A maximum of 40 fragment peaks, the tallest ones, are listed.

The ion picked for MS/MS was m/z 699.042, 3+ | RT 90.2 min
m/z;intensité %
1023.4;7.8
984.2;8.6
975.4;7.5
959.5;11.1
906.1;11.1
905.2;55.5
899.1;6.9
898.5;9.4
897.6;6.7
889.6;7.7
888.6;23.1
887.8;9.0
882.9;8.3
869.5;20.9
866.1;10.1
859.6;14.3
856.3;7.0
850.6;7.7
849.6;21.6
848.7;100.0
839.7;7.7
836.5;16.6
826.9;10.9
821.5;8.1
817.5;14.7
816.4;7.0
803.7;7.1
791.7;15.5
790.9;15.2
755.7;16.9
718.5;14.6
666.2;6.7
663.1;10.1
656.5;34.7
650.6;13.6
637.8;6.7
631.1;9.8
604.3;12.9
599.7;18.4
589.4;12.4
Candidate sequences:
* GAGTIDASHAAAIAAVEAATKAK - 99%
Elemental formula: C89H151N27O31; Bond coverage: 11 of 22; Source protein: Pyruvate kinase (Pyk, O62619); Taxon: Drosophila melanogaster; Observed mass: 2094.104 Da; Stretches of unproven order: G1-A2, G3-T4, S8-A12, A18-K23
Interpreted peaks: 589.4 is y(6), 718.5 is y(7), 817.5 is y(8), 888.6 is y(9), 959.5 is y(10), 755.7 is y(16)++, 790.9 is y(17)++, 848.7 is y(18)++, 905.2 is y(19)++, 984.2 is y(21)++, 656.5 is y(21)+++, 1023.4 is b(12), 604.3 is b(14)++, 839.7 is y(18)-H2O++, 889.6 is y(9) M+1

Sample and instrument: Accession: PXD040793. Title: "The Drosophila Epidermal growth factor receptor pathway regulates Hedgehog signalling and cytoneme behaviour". Sample source (organism): Drosophila melanogaster. The sample was digested using trypsin. Instrument = LTQ Orbitrap Velos; fragmentation = CID. The fragment scans are low resolution (about ±0.5 m/z).